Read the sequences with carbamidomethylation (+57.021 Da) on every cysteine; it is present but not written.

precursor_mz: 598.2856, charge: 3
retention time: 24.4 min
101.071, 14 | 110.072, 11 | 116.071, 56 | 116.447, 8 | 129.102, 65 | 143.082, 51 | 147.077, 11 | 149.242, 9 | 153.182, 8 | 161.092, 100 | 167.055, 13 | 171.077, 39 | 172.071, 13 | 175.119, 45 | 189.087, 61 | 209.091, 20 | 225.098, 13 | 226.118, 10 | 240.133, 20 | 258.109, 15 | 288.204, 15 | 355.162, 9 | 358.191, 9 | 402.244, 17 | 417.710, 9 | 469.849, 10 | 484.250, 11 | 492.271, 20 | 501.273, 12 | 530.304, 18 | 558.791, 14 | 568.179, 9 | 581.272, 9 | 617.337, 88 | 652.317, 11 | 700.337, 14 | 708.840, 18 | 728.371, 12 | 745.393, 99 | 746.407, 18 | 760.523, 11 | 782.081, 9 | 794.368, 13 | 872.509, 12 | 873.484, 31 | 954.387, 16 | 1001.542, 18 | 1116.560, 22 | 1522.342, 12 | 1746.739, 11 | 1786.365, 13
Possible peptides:
#1 TSSTNGEDQKQSQNLR: 99%
Modified residues: none; Elemental formula: C69H117N25O31; Calculated mass: 1791.8347 Da; Error: +0.1 ppm; Explained intensity: 60%; Bonds covered: 11 of 15; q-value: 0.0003; Protein: Caffeoyl-CoA O-methyltransferase 1 (CCOAOMT1, O49499); Location: 11-26; Organism: Arabidopsis thaliana
Annotated peaks: 175.12 is y1; 288.20 is y2; 402.24 is y3; 530.30 is y4; 617.34 is y5; 745.39 is y6; 873.48 is y7; 1001.54 is y8; 501.27 is y8 2+; 1116.56 is y9; 558.79 is y9 2+; 708.84 is y12 2+; 189.09 is b2; 728.37 is y6-NH3; 492.27 is y8-H2O 2+; 700.34 is y12-NH3 2+; 794.37 is y14-NH3 2+; 171.08 is b2-H2O; 258.11 is b3-H2O; 161.09 is a2; 172.07 is internal NG; 101.07 is Imm-Q

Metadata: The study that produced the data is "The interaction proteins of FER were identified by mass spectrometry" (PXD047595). In terms of species, the sample is from Arabidopsis thaliana. Conditions of this sample: genotype: FER-GFP transgenic; treatment: FER-GFP pull-down. Protein cleavage by trypsin. Acquired on Q Exactive Plus with HCD.